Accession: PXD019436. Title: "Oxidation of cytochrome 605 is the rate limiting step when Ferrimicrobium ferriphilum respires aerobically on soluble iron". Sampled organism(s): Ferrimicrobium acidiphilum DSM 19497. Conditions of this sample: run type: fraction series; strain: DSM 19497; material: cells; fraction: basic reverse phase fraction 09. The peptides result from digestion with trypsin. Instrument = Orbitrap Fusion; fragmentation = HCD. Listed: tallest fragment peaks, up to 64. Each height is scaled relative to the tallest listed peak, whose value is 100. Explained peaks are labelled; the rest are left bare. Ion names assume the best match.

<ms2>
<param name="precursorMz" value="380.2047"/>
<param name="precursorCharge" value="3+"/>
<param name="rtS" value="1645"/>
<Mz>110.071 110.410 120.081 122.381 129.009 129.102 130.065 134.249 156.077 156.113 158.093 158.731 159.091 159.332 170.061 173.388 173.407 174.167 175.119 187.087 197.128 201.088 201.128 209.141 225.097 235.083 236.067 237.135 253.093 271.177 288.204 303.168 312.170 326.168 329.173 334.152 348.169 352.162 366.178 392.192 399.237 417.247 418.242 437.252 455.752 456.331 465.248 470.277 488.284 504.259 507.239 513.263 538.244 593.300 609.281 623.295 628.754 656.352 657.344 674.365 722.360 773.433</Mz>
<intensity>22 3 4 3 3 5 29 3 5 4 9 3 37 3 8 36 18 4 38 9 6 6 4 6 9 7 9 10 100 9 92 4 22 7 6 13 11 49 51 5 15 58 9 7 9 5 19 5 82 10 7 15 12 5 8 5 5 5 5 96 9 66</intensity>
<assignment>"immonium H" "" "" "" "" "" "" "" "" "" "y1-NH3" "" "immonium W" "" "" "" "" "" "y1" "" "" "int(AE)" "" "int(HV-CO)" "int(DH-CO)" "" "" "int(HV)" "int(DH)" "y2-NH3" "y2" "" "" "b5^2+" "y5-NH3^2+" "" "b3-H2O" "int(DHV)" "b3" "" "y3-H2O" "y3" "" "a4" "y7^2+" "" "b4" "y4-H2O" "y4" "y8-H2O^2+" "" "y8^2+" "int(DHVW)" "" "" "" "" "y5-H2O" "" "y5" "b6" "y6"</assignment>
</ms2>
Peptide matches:
1. LDHVWAEIR - almost certain, 99%
Modifications: none | Precursor error: -0.7 ppm | Intensity explained: 77% | Backbone bonds with an ion: 8 of 8 | From protein: Alanine racemase N-terminal domain-containing protein (FEAC_15670, A0A0D8FTM9) | Location: 11-19 | Organism: Ferrimicrobium acidiphilum | Order not fixed by the main ion series: none